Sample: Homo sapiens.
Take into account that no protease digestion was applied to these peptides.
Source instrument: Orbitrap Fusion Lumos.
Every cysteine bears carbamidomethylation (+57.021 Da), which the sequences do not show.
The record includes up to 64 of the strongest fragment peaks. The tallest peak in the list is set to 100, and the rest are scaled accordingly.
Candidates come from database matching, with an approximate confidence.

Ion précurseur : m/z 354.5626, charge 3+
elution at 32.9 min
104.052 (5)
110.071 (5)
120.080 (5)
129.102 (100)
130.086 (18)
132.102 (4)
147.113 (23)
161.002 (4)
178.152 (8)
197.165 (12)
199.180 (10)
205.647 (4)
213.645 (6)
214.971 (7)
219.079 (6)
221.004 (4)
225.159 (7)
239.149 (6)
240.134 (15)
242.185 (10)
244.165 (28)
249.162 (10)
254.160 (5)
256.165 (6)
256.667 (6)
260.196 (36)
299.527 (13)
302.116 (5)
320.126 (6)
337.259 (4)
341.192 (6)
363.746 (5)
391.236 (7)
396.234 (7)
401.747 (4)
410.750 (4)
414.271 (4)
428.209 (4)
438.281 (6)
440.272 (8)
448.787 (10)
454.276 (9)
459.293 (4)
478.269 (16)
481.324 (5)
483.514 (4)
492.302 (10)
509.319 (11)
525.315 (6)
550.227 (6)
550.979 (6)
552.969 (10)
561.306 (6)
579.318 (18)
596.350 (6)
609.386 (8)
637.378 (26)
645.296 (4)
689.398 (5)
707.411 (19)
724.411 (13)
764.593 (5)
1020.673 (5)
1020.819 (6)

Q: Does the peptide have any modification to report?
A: No reportable modification.

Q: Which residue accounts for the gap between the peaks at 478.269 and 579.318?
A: The two peaks differ by 101.049; this matches threonine (T), residue mass 101.048.

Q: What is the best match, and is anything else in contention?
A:
  KLLKTSMLK | 99%

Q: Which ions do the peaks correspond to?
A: 147.113 is y1+ +K | 260.196 is y2+ +L | 391.236 is y3+ +M | 478.269 is y4+ +S | 579.318 is y5+ +T | 707.411 is y6+ +K | 410.750 is y7++ +L | 242.185 is b2+ +KL | 401.747 is b7++ | 129.102 is y1-H2O+ | 130.086 is y1-NH3+ | 561.306 is y5-H2O+ | 689.398 is y6-H2O+ | 225.159 is b2-NH3+ | 337.259 is b3-H2O+ | 302.116 is int(TSM-H2O) | 320.126 is int(TSM) | 104.052 is imm M